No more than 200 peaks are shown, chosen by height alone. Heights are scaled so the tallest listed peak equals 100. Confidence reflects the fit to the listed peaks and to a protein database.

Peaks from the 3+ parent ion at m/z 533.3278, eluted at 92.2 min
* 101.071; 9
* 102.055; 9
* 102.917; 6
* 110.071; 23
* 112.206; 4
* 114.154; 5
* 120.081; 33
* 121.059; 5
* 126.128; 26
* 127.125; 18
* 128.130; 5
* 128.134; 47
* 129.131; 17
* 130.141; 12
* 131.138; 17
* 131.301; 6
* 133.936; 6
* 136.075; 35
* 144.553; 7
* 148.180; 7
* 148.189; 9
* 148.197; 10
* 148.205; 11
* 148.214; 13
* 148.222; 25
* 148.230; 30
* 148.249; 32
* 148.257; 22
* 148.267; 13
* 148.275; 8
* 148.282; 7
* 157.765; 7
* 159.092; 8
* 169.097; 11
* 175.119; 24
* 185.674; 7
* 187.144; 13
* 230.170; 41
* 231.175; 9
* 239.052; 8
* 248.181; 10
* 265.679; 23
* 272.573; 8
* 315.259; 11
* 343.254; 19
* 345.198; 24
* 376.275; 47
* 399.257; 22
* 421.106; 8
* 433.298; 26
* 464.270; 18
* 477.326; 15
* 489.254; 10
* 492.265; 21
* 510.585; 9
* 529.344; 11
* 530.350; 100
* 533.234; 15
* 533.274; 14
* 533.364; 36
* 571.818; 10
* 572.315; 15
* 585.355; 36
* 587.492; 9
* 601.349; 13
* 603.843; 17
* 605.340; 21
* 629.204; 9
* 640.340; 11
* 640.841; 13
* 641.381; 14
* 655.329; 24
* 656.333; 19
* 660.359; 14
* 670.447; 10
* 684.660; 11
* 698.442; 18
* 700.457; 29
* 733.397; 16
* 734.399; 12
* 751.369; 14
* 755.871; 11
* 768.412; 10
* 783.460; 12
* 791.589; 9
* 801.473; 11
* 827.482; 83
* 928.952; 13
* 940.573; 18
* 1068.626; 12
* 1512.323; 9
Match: (tmt)-LQNLQ(deam)LQPGK(tmt) (99%)
Modifications: a TMT 6/10/11-plex tag on the N-terminus, deamidation on Q5 and a TMT 6/10/11-plex tag on K10; Calculated mass: 1596.9605 Da; Error: +0.7 ppm; Intensity explained: 39%; Protein: Sterol carrier protein 2 (SCP2, A0ABI7ZBT2); Measured neutral mass: 1596.962 Da
Peak annotations: 101.071 imm(Q), 126.128 reporter, 127.125 reporter, 128.130 reporter, 128.134 reporter, 129.131 reporter, 130.141 reporter, 131.138 reporter, 230.170 tag ion, 231.175 tag ion iso1, 265.679 y3++, 315.259 a1, 343.254 b1, 376.275 y1, 433.298 y2, 530.350 y3, 585.355 b3, 641.381 y4-NH3, 670.447 a4, 698.442 b4, 827.482 b5, 940.573 b6, 1068.626 b7

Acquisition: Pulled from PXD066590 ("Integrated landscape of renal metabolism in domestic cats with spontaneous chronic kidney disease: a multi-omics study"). Origin (species): Felis catus. Proteolysis: trypsin. Measurements were performed with Orbitrap Fusion Lumos as the instrument.